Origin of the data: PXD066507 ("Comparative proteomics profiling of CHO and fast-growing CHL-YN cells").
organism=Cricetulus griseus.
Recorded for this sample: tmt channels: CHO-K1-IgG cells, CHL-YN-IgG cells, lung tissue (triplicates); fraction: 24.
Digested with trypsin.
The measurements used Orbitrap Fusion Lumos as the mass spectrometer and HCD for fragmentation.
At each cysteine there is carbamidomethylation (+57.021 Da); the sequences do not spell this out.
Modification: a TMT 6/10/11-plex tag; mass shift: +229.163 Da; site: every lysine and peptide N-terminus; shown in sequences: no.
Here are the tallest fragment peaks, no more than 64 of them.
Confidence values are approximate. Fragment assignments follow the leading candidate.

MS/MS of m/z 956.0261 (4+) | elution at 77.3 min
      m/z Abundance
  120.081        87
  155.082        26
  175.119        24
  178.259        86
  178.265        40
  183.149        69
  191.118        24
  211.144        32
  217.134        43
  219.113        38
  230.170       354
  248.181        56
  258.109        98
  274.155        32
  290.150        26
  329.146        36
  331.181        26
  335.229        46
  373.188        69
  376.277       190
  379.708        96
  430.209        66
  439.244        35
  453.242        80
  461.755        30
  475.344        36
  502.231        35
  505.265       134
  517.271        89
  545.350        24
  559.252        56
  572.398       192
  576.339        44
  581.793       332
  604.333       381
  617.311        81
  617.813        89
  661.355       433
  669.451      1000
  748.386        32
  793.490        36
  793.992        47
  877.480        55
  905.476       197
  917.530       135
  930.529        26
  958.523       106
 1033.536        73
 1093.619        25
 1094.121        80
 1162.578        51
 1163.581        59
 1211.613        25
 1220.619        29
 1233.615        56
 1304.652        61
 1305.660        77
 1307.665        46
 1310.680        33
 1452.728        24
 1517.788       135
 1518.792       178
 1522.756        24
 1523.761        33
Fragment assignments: y1 +K (376.277) | y2 +V (475.344) | y3 +P (572.398) | y4 +P (669.451) | y4^2 (335.229) | y10^2 (793.490) | y16^2 (1093.619) | b3 +GSM (505.265) | b4 +V (604.333) | b5 +G (661.355) | b7 +PF (905.476) | b8 +Q (1033.536) | b9 +E (1162.578) | b10 +A (1233.615) | b11 +A (1304.652) | b13 +FA (1522.756) | a4 (576.339) | a7 (877.480) | int(GP) (155.082) | int(LP-CO) (183.149) | int(AF-CO) (191.118) | int(LP) (211.144) | int(AF) (219.113) | int(QE) (258.109) | int(AAF) (290.150) | int(QEA) (329.146) | int(PFQ) (373.188) | int(GPFQ) (430.209) | int(PFQE) (502.231) | F immonium (120.081) | intact tag (230.170) | y10^2+i (793.992) | b9+i (1163.581) | b11+i (1305.660) | b13+i (1523.761)
First choice: GSMVGPFQEAAFALPISGMDKPVFTDPPVK (0.99)
Modifications: only the fixed ones; Formula: C168[13C]12H281N36[15N]3O47S2; Explained intensity: 67%; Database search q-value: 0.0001; Measured neutral mass: 3820.075 Da